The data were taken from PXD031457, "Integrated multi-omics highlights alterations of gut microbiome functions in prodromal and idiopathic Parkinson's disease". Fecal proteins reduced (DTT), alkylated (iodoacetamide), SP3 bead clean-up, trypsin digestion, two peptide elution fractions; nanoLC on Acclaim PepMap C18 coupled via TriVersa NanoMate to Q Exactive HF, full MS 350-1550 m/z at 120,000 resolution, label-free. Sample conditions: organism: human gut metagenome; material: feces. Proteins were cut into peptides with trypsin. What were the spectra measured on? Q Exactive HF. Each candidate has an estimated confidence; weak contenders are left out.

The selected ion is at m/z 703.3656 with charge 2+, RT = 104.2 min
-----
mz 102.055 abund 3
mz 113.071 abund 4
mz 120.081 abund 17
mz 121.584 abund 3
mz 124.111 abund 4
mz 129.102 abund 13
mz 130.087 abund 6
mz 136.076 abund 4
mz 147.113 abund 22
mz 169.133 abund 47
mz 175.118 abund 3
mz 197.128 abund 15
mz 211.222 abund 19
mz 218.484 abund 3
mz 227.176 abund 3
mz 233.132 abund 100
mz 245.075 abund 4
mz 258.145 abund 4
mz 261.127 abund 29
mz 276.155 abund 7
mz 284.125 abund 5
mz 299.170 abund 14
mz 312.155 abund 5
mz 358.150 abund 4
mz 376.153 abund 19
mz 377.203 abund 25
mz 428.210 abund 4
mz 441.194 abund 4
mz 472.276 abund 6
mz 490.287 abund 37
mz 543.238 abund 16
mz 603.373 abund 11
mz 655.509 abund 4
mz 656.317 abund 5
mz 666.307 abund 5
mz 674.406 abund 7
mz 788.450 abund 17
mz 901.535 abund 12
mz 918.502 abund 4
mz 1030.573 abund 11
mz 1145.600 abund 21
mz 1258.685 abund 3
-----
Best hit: M(ox)LDELNAILTEK 0.99
Elemental formula: C60H104N14O22S
Precursor mass error: -0.3 ppm
Precursor neutral mass: 1404.717 Da
Stretches of unproven order: none
Assigned peaks:
a2	233.132
y4	490.287
b2	261.127
y3	377.203
y1	147.113
y10	1145.600
b3	376.153
y7	788.450
b2-CH4SO	197.128
int. LNA	299.170
y1-H2O	129.102
y8	901.535
y5	603.373
y9	1030.573
y6	674.406
y2	276.155
y4-H2O	472.276
y1-NH3	130.087
b3-CH4SO	312.155
int. ELNA	428.210
y2-H2O	258.145
b4-CH4SO	441.194
int. DE	245.075
y11	1258.685
int. IL	227.176
imm E	102.055